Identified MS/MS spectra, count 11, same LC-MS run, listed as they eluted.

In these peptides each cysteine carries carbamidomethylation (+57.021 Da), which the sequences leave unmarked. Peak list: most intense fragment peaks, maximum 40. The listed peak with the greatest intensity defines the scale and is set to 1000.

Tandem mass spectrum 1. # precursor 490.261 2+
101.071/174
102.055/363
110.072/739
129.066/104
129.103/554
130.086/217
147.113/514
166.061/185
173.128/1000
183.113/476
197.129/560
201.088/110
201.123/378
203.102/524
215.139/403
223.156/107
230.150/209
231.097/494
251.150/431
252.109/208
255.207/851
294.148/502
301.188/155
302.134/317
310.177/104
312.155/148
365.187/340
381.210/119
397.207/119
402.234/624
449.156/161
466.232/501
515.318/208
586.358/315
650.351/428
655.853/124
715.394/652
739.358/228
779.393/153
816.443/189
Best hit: VTEALTAM[Oxidation]K 0.99
Cleavages seen: 6 of 8; Order not shown by the fragments: V1-T2, A4-L5
Annotated peaks: 102.055 [immonium E], 129.103 [y1-H2O], 130.086 [y1-NH3], 147.113 [y1], 173.128 [a2], 183.113 [b2-H2O], 201.123 [b2], 230.150 [y2-CH4SO], 294.148 [y2], 301.188 [y3-CH4SO], 302.134 [internal-TEA], 312.155 [b3-H2O], 365.187 [y3], 402.234 [y4-CH4SO], 466.232 [y4], 515.318 [y5-CH4SO], 586.358 [y6-CH4SO], 650.351 [y6], 715.394 [y7-CH4SO], 779.393 [y7], 816.443 [y8-CH4SO]

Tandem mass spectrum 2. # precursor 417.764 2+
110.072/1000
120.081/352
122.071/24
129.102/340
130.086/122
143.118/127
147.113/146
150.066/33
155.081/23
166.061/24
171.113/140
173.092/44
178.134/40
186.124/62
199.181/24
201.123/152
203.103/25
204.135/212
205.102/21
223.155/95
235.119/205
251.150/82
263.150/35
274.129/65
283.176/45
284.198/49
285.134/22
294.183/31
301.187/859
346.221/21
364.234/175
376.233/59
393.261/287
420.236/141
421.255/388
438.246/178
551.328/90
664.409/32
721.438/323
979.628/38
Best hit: LGLLHPGK 0.99
Cleavages seen: 7 of 7; Order not shown by the fragments: none
Annotated peaks: 110.072 [immonium H], 129.102 [y1-H2O], 130.086 [y1-NH3], 143.118 [a2], 147.113 [y1], 155.081 [internal-PG], 171.113 [b2], 186.124 [y2-H2O], 204.135 [y2], 223.155 [internal-LH-CO], 235.119 [internal-HP], 251.150 [internal-LH], 283.176 [y3-H2O], 284.198 [b3], 301.187 [y3], 364.234 [internal-LLH], 420.236 [y4-H2O], 421.255 [internal-GLLH], 438.246 [y4], 551.328 [y5], 664.409 [y6], 721.438 [y7]

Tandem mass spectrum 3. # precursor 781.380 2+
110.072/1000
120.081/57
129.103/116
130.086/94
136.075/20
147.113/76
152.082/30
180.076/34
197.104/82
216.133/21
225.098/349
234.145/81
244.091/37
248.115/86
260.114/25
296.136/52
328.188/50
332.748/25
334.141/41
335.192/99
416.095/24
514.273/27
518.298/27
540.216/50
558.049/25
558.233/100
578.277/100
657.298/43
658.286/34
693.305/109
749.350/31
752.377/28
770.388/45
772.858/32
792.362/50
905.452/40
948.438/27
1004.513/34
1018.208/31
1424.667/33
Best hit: HSAFDVLVDNETSK 0.99
Cleavages seen: 11 of 13; Order not shown by the fragments: F4-D5, N10-E11
Annotated peaks: 110.072 [immonium H], 120.081 [immonium F], 129.103 [y1-H2O], 130.086 [y1-NH3], 147.113 [y1], 197.104 [a2], 216.133 [y2-H2O], 225.098 [b2], 234.145 [y2], 244.091 [internal-NE], 296.136 [b3], 328.188 [internal-DVL], 334.141 [internal-AFD], 335.192 [y3], 540.216 [b5-H2O], 558.233 [b5], 578.277 [y5], 657.298 [b6], 693.305 [y6], 752.377 [b7-H2O], 770.388 [b7], 772.858 [precursor-NH3++], 792.362 [y7], 905.452 [y8], 1004.513 [y9], 1424.667 [y13]

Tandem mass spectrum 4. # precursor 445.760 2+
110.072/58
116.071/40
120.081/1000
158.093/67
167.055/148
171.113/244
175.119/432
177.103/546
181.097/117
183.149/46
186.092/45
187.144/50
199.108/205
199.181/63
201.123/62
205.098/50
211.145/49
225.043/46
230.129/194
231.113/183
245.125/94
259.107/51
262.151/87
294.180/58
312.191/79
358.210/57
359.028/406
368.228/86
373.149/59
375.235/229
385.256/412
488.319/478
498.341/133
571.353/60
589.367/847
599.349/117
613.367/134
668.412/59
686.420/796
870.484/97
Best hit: GFPTILSR 0.99
Cleavages seen: 6 of 7; Order not shown by the fragments: G1-F2
Annotated peaks: 120.081 [immonium F], 158.093 [y1-NH3], 171.113 [internal-PT-CO], 175.119 [y1], 177.103 [a2], 181.097 [internal-PT-H2O], 199.108 [internal-PT], 201.123 [internal-LS], 205.098 [b2], 245.125 [y2-NH3], 262.151 [y2], 294.180 [internal-PTI-H2O], 312.191 [internal-PTI], 358.210 [y3-NH3], 375.235 [y3], 488.319 [y4], 571.353 [y5-H2O], 589.367 [y5], 668.412 [y6-H2O], 686.420 [y6]

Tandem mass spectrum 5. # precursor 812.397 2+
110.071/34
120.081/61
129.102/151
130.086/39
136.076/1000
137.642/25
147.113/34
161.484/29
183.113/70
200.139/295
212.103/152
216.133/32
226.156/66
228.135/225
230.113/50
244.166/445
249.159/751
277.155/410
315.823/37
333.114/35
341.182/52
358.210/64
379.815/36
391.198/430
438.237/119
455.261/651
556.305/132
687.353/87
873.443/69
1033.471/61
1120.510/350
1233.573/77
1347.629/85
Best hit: YLNISCSVMTPNPK 0.99
Cleavages seen: 11 of 13; Order not shown by the fragments: Y1-L2, S7-V8
Annotated peaks: 129.102 [y1-H2O], 130.086 [y1-NH3], 136.076 [immonium Y], 147.113 [y1], 200.139 [internal-LN-CO], 212.103 [internal-PN], 226.156 [y2-H2O], 228.135 [internal-LN], 244.166 [y2], 249.159 [a2], 277.155 [b2], 341.182 [y3-NH3], 358.210 [y3], 391.198 [b3], 438.237 [y4-NH3], 455.261 [y4], 556.305 [y5], 687.353 [y6], 873.443 [y8], 1033.471 [y9], 1120.510 [y10], 1233.573 [y11], 1347.629 [y12]

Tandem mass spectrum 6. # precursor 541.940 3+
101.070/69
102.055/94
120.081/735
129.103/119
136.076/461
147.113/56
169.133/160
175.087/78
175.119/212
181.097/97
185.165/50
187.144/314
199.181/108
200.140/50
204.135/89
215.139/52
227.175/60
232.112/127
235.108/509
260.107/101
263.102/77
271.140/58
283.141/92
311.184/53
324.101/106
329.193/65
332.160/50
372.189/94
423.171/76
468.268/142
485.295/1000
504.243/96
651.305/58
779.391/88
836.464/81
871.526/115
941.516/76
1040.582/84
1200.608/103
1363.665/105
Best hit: LIENAGVEFFNGEGK 0.90
Cleavages seen: 5 of 14; Order not shown by the fragments: E3-F9, N11-E13
Annotated peaks: 102.055 [immonium E], 120.081 [immonium F], 129.103 [y1-H2O], 147.113 [y1], 199.181 [a2], 204.135 [y2], 227.175 [b2], 372.189 [y4-H2O], 504.243 [y5], 651.305 [y6]
Apparently also in the isolation window: DFYCVILDDPGRR (3+, m/z 542.60): 175.119 [y1], 263.102 [b2], 485.295 [y4], 941.516 [y8], 1040.582 [y9], 1200.608 [y10]

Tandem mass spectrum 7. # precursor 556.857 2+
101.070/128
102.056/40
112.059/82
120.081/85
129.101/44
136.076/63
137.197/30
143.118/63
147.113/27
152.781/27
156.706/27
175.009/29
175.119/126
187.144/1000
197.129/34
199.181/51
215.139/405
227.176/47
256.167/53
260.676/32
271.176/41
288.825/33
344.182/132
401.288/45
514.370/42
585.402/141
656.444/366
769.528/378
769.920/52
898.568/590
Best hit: TLEIAAILIR 0.99
Cleavages seen: 7 of 9; Order not shown by the fragments: T1-L2
Annotated peaks: 102.056 [immonium E], 175.119 [y1], 187.144 [a2], 197.129 [b2-H2O], 199.181 [internal-IL-CO], 215.139 [b2], 227.176 [internal-IL], 256.167 [internal-IAA], 271.176 [y2-NH3], 344.182 [b3], 401.288 [y3], 514.370 [y4], 585.402 [y5], 656.444 [y6], 769.528 [y7], 898.568 [y8]

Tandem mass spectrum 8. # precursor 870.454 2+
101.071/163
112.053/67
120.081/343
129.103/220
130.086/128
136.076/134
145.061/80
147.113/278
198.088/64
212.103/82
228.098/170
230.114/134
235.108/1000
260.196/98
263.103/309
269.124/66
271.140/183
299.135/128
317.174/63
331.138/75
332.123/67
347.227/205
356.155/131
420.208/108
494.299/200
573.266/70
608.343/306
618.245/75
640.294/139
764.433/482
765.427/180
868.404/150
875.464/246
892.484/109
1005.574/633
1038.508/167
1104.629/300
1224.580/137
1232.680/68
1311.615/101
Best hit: DFSGTQVLQGVNFSLK 0.99
Cleavages seen: 11 of 15; Order not shown by the fragments: D1-F2, S3-T5, G10-V11
Annotated peaks: 101.071 [immonium Q], 120.081 [immonium F], 129.103 [y1-H2O], 130.086 [y1-NH3], 147.113 [y1], 212.103 [internal-TQ-H2O], 230.114 [internal-TQ], 235.108 [a2], 260.196 [y2], 263.103 [b2], 271.140 [internal-GVN], 332.123 [b3-H2O], 347.227 [y3], 494.299 [y4], 608.343 [y5], 618.245 [b6-H2O], 764.433 [y7], 875.464 [y8-NH3], 892.484 [y8], 1005.574 [y9], 1104.629 [y10], 1232.680 [y11]
Apparently also in the isolation window: GSATLSWGIDLGYGTDK (2+, m/z 870.93): 145.061 [b2], 420.208 [y4], 640.294 [y6], 868.404 [y8], 1038.508 [y10], 1224.580 [y11], 1311.615 [y12]

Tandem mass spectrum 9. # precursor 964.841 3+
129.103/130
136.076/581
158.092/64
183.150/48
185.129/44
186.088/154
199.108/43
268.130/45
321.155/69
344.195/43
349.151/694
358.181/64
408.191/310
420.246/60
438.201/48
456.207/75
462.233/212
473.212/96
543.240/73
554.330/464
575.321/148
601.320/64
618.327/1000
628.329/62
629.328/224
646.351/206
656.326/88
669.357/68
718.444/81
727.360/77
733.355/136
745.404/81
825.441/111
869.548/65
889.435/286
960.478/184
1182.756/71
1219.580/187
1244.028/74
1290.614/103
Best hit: NAYLLAVAPTSSTSIIAGTTAGVDPIM[Oxidation]NK 0.90
Cleavages seen: 12 of 28; Order not shown by the fragments: N1-A2, V7-I16, G18-T20, G22-V23, P25-I26, M27-K29
Annotated peaks: 129.103 [y1-H2O], 136.076 [immonium Y], 158.092 [a2], 185.129 [internal-LA], 186.088 [b2], 199.108 [internal-PT], 321.155 [a3], 349.151 [b3], 358.181 [y6-H2O++], 408.191 [y3], 462.233 [b4], 554.330 [y5-CH4SO], 575.321 [b5], 618.327 [y5], 629.328 [b6-NH3], 646.351 [b6], 669.357 [y6-CH4SO], 733.355 [y6], 825.441 [y8-CH4SO], 889.435 [y8], 960.478 [y9], 1219.580 [y12], 1290.614 [y13]

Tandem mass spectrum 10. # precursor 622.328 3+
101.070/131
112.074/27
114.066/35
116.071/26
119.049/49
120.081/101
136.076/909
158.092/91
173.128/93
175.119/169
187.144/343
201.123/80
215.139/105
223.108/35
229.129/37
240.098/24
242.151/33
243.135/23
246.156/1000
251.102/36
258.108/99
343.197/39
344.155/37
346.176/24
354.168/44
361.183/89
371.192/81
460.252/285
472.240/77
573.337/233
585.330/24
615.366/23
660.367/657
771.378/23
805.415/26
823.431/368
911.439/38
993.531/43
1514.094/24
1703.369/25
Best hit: TLQELADTGLYSIVDAR 0.99
Cleavages seen: 12 of 16; Order not shown by the fragments: T1-L2, A6-T8, G9-L10
Annotated peaks: 101.070 [immonium Q], 136.076 [immonium Y], 158.092 [y1-NH3], 173.128 [internal-SI-CO], 175.119 [y1], 187.144 [a2], 201.123 [internal-SI], 215.139 [b2], 223.108 [internal-YS-CO], 229.129 [y2-NH3], 240.098 [internal-QE-H2O], 242.151 [internal-LQ], 243.135 [internal-EL], 246.156 [y2], 251.102 [internal-YS], 258.108 [internal-QE], 343.197 [b3], 344.155 [y3-NH3], 361.183 [y3], 371.192 [internal-LQE], 460.252 [y4], 472.240 [b4], 573.337 [y5], 585.330 [b5], 660.367 [y6], 805.415 [y7-H2O], 823.431 [y7], 911.439 [b9-H2O], 993.531 [y9]

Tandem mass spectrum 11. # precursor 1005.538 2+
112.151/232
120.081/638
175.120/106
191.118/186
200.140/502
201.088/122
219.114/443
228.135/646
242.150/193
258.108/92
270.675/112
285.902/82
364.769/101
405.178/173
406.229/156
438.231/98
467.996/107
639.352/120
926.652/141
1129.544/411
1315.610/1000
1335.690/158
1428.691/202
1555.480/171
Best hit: NIIQLLADYGSNISGLYR 0.90
Cleavages seen: 5 of 17; Order not shown by the fragments: N1-I2, I3-L5, A7-D8, Y9-Y17
Annotated peaks: 175.120 [y1], 200.140 [a2], 228.135 [b2], 1129.544 [y10], 1315.610 [y12], 1428.691 [y13]

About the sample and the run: Sample details: organism: Treponema pedis; material: cell pellet. Protease used: trypsin. Acquired on Q Exactive.